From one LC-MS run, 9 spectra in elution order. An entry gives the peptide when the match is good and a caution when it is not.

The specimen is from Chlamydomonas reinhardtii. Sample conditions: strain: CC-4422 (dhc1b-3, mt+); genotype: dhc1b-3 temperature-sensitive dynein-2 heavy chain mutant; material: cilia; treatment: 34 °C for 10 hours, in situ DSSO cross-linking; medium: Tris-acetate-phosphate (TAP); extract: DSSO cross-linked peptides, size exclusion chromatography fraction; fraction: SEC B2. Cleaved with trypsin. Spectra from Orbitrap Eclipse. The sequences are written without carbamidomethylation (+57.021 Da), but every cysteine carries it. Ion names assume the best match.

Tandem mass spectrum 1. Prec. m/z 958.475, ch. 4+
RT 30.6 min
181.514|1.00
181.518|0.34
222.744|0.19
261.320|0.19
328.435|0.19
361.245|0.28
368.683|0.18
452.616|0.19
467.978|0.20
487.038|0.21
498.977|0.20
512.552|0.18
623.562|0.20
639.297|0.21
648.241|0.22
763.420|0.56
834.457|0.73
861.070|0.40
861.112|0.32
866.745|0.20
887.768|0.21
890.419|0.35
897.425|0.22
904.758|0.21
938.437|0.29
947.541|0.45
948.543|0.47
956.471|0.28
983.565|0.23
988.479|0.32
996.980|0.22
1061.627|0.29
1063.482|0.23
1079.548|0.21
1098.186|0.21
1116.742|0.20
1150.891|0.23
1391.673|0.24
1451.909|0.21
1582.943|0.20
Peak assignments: no assignments
Likeliest peptide: no peptide assigned

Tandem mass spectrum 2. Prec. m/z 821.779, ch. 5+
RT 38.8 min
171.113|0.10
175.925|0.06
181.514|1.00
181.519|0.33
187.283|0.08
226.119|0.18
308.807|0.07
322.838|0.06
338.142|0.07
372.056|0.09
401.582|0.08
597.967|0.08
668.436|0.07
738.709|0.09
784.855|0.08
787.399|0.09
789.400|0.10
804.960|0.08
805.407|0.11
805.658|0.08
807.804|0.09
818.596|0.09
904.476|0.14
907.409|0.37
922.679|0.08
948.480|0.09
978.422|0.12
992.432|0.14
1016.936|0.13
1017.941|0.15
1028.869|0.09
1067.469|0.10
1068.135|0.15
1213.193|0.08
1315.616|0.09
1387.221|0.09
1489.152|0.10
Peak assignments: no assignments
Likeliest peptide: none found

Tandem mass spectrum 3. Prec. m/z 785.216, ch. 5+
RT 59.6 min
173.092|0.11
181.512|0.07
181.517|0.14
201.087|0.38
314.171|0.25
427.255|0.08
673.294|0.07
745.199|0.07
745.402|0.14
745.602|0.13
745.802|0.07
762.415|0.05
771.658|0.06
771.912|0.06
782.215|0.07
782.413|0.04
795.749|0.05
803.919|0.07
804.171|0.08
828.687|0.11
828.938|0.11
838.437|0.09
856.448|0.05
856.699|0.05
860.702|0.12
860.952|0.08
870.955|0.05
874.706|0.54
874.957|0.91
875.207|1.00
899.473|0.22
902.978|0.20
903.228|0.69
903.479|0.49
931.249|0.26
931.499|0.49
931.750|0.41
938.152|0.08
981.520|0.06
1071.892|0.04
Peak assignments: no assignments
Likeliest peptide: no reliable match

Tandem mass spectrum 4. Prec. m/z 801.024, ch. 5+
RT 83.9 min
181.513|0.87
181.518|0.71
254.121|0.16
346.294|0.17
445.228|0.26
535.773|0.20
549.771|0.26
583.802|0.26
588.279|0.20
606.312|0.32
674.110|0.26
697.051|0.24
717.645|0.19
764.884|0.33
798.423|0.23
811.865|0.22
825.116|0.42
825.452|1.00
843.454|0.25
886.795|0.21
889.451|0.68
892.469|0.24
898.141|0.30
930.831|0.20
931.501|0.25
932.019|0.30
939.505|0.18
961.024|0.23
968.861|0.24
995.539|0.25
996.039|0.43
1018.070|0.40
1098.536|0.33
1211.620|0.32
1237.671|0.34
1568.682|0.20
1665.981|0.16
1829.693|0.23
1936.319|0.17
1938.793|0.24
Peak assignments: y7 889.451; y7 2+ 445.228; y19 2+ 1098.536; b18 2+ 961.024
Likeliest peptide: IPLVLDGDGLFLVAREPDLVAGYTNCVLTPNLNEFR
ID confidence: tentative
Alternative assignments: -

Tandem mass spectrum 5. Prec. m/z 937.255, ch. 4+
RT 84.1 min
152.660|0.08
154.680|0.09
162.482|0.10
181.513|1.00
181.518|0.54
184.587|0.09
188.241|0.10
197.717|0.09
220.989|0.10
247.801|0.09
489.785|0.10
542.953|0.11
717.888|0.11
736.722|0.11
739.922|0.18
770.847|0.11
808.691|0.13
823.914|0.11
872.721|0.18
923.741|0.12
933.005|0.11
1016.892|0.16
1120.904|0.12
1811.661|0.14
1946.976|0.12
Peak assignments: no assignments
Likeliest peptide: no reliable match

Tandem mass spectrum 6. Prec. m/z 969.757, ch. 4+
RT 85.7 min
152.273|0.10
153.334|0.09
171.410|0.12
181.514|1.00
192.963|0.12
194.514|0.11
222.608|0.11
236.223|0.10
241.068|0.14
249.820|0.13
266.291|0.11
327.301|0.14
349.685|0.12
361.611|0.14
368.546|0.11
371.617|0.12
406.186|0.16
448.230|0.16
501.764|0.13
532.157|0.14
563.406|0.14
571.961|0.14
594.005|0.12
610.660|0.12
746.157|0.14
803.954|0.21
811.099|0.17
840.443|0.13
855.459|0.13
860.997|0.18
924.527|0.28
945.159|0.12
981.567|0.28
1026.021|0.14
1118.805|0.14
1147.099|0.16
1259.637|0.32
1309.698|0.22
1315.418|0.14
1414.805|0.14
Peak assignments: y3 +ACR 406.186; y12 1259.637; b17 2+ 803.954; b20 2+ +LGA 924.527; b24 2+ 1147.099
Likeliest peptide: ARGLAAVAGDRGLVEAVLGALGDCGPAVGVEEAAALLACR
ID confidence: tentative
Alternative assignments: -

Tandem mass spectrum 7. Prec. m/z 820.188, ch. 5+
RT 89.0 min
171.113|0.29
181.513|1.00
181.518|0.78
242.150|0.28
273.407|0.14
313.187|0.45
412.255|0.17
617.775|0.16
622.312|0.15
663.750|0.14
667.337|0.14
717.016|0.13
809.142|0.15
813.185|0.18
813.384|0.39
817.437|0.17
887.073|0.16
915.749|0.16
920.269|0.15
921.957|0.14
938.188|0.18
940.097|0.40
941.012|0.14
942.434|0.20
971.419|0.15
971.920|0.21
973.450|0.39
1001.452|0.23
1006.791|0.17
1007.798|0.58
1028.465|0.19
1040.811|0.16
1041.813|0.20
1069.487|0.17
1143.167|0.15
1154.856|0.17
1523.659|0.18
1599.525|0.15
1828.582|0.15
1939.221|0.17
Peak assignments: no assignments
Likeliest peptide: not identified

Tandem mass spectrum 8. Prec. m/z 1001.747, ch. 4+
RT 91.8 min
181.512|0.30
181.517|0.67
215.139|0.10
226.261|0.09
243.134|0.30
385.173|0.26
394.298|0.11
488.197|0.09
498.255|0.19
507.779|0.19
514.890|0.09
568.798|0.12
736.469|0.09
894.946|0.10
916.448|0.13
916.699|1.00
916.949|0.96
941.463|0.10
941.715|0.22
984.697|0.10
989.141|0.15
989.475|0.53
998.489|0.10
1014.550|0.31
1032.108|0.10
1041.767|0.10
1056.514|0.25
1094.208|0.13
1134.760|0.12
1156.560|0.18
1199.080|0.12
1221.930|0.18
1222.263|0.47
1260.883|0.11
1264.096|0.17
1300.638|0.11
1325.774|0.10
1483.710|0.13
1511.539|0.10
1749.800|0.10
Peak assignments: y10 1014.550; y10 2+ 507.779; y23 2+ 1264.096; y27 3+ 989.141; y34 4+ 916.448; b2 +EL 243.134; a2 215.139
Likeliest peptide: ELVPTADISLPNNLMSTMMSLMDELKDPKQAAAMAAR
ID confidence: tentative
Alternative assignments: -

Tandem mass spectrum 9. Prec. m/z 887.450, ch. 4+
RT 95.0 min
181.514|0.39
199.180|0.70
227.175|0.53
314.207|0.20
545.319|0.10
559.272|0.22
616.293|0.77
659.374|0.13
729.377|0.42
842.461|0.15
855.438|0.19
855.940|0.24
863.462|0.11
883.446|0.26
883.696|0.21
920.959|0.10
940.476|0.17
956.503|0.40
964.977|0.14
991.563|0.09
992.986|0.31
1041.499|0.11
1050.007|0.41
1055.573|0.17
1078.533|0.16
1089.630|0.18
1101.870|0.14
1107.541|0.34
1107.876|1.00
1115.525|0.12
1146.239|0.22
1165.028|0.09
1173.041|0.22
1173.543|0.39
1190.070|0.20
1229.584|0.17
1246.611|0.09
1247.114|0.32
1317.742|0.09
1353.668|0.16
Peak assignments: no assignments
Likeliest peptide: unknown